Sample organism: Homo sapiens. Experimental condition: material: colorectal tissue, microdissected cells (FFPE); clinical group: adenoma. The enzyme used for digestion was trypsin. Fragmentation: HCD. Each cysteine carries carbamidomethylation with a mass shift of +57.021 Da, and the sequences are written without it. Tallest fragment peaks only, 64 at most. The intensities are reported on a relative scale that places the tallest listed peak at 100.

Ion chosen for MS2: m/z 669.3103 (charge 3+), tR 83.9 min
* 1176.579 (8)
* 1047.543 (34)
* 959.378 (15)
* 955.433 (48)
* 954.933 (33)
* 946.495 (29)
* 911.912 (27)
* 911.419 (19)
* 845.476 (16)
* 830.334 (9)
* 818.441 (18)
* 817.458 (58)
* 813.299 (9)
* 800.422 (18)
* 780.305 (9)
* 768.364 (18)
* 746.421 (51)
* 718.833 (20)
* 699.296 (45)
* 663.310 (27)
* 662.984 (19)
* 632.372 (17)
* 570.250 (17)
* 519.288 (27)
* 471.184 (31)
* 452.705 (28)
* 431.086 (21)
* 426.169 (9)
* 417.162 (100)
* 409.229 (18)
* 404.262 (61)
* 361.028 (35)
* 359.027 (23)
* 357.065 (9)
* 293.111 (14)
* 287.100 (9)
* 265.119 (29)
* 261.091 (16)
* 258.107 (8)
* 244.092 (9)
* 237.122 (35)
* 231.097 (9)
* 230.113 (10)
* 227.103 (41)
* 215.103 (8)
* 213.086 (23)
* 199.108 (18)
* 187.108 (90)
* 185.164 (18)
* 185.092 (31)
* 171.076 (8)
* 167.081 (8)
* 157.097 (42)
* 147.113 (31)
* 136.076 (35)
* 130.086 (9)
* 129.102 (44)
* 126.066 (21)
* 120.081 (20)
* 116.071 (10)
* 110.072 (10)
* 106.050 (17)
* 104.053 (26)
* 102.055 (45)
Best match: PSGNDVEMETEANLDTRK, confident, 99%
Formula: C80H132N24O34S
Calculated monoisotopic mass: 2004.9058 Da
Error: +1.6 ppm
Matched intensity: 61%
Bonds covered: 14 of 17
From protein: Telomeric repeat-binding factor 1 (TERF1, P54274)
Location: 278-295
Species: Homo sapiens
Neutral mass: 2004.909 Da
Order not shown by the fragments: G3-D5, T16-R17
Fragment assignments:
102.055 imm. E
104.053 imm. M
129.102 y1-18
130.086 y1-17
147.113 y1
157.097 a2
167.081 b2-18
185.092 b2
187.108 internal DV-28
213.086 internal ET-18
215.103 internal DV
231.097 internal ET
261.091 internal EM
287.100 internal GND
404.262 y3
409.229 y7^2+
471.184 b5
519.288 y4
570.250 b6
632.372 y5
663.310 precursor-18^3+
699.296 b7
718.833 y12^2+
746.421 y6
768.364 y13^2+
800.422 y7-17
817.458 y7
830.334 b8
911.419 y16^2+
946.495 y8
954.933 y17^2+
955.433 y17^2+ 13C
959.378 b9
1047.543 y9
1176.579 y10